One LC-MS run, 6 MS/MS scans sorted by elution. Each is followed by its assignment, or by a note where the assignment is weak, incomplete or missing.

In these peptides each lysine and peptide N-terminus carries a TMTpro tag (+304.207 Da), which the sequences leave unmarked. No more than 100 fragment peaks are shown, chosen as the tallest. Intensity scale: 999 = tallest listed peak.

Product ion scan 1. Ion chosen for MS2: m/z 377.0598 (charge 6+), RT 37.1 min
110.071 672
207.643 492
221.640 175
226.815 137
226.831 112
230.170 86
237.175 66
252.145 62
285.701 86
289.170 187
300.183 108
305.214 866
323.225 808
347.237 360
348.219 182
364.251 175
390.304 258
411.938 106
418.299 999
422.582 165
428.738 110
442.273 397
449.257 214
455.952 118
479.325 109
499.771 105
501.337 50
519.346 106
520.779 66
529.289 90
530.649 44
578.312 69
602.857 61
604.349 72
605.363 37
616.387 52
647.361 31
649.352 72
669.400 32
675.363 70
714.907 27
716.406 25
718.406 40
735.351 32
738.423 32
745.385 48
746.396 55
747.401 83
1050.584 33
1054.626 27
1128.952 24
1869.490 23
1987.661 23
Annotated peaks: none made
ID: unknown

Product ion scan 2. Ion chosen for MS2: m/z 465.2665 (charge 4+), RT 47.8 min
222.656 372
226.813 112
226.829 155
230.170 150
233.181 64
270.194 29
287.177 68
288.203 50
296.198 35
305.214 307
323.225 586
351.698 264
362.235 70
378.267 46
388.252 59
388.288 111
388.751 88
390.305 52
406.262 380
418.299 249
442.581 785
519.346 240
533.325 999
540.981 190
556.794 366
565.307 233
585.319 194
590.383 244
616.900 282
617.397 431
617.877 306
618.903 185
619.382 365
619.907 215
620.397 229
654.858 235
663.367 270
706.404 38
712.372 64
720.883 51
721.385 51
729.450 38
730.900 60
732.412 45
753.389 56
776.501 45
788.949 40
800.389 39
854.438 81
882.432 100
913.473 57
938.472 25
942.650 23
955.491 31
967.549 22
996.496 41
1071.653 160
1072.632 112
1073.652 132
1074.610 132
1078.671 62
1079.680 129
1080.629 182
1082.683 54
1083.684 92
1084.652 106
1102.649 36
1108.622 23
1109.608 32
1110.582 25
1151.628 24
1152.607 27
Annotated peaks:
- 222.656: y3++
- 287.177: y4++
- 296.198: internal PVV
- 305.214: tag ion
- 351.698: y5++
- 390.305: a1+
- 418.299: b1+
- 442.581: y11+++
- 533.325: b2+
- 556.794: y9-NH3++
- 565.307: y9++
- 654.858: y11-NH3++
- 663.367: y11++
- 712.372: y12-NH3++
- 720.883: y12++
- 721.385: y12++ iso1
- 729.450: b4+
- 800.389: y6-NH3+
ID: LDPVVGRDEEIRR (prob. 65%)

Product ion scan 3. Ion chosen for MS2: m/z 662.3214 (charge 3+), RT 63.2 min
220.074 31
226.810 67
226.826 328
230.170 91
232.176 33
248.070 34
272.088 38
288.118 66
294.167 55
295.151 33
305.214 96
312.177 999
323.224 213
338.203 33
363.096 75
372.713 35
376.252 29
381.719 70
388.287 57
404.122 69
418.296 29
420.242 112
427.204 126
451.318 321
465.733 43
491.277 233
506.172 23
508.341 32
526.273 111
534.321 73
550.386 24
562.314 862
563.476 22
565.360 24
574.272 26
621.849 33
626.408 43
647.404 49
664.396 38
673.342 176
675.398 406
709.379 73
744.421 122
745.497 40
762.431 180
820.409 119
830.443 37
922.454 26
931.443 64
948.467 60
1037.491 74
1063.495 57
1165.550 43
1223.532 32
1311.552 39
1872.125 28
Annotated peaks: none made
ID: unidentified

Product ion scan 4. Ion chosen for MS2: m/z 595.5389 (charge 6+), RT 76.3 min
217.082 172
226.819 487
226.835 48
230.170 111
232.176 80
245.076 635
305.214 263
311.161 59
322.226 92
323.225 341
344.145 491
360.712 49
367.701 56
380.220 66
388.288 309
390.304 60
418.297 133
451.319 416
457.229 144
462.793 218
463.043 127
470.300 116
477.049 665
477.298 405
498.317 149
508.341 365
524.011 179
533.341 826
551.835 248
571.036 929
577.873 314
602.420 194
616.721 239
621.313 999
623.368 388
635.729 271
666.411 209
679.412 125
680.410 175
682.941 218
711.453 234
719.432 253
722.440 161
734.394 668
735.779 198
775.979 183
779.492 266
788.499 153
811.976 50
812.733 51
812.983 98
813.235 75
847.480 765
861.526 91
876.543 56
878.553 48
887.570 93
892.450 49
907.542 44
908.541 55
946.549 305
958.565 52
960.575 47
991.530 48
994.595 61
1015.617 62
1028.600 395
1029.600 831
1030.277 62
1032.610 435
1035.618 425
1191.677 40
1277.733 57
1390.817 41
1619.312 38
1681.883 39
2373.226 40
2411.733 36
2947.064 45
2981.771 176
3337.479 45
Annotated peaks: none made
ID: no peptide assigned

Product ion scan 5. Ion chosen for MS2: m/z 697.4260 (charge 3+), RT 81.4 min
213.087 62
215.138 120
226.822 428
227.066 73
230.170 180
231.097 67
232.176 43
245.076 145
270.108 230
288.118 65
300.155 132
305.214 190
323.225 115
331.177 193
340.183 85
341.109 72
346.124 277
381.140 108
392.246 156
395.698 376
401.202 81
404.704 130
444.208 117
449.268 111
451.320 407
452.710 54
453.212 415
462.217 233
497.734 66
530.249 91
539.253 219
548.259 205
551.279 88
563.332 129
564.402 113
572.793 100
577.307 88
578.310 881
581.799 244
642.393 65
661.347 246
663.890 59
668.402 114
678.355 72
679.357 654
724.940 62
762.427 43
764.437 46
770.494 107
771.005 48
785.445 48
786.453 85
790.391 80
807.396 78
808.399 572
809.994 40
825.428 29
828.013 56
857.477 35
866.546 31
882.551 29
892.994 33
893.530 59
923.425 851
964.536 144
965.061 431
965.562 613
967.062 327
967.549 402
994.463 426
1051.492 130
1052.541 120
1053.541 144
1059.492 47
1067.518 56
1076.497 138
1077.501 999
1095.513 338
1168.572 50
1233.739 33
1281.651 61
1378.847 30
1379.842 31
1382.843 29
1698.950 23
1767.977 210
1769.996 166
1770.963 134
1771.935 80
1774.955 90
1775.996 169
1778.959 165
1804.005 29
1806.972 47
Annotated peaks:
- 305.214: tag ion
- 551.279: b2+
- 563.332: b5++
- 642.393: y6+
- 668.402: b7++
- 724.940: b8++
- 770.494: y12++
- 809.994: b10++
- 828.013: y13++
- 866.546: b11++
ID: MDAAKPLLIGLSPR (prob. 45%)

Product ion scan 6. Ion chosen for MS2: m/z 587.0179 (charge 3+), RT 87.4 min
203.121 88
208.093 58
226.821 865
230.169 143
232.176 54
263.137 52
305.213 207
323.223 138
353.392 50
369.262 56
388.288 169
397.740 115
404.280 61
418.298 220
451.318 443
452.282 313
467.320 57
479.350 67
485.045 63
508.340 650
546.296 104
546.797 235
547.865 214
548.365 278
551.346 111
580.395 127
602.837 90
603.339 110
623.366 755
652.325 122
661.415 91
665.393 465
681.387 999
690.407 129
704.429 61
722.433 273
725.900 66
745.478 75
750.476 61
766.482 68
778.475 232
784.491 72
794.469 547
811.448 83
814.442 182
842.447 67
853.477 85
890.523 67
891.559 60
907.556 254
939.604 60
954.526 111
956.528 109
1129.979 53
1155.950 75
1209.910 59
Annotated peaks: none made
ID: no peptide assigned

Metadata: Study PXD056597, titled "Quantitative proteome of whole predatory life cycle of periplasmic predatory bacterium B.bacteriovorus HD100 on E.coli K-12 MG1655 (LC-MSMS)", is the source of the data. The sample analysed here came from Bdellovibrio bacteriovorus HD100. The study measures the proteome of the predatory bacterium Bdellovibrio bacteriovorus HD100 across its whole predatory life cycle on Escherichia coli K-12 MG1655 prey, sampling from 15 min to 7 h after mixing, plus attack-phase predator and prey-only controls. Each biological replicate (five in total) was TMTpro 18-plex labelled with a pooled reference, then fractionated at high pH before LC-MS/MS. Sample details: strain: HD100 and K-12 MG1655; material: cell pellet; genotype: wild type; medium: Ca/HEPES buffer. The proteins had been digested by trypsin. Analysis was carried out on Orbitrap Fusion Lumos.